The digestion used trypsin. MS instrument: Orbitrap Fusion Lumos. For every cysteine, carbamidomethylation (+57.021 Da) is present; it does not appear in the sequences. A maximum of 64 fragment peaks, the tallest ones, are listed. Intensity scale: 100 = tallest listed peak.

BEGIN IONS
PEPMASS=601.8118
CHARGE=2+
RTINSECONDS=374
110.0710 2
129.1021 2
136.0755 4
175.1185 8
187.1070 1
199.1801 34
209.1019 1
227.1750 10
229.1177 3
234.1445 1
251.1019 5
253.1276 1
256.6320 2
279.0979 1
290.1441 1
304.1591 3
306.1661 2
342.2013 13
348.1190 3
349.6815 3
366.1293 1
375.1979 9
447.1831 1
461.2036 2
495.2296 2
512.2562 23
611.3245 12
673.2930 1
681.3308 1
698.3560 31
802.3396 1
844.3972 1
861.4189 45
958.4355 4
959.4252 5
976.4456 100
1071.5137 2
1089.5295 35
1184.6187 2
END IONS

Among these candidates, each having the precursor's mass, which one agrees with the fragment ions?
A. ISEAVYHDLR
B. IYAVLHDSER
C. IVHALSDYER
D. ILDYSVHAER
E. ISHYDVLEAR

D - ILDYSVHAER. b and y ions with a match: 2 for A, 3 for B, 3 for C, 13 for D and 3 for E.

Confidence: 0.99
Annotation:
y(1): 175.1185
y(2): 304.1591
y(3): 375.1979
y(4): 512.2562
y(5): 611.3245
y(5)++: 306.1661
y(6): 698.3560
y(6)++: 349.6815
y(7): 861.4189
y(8): 976.4456
y(9): 1089.5295
b(2): 227.1750
b(3): 342.2013
y(4)-NH3: 495.2296
y(6)-NH3: 681.3308
y(7)-NH3: 844.3972
y(8)-H2O: 958.4355
y(8)-NH3: 959.4252
y(9)-H2O: 1071.5137
a(2): 199.1801
int. SV: 187.1070
int. HA: 209.1019
int. LD: 229.1177
int. YS: 251.1019
int. DY: 279.0979
int. DYS-H2O: 348.1190
int. DYS: 366.1293
H immonium: 110.0710
Y immonium: 136.0755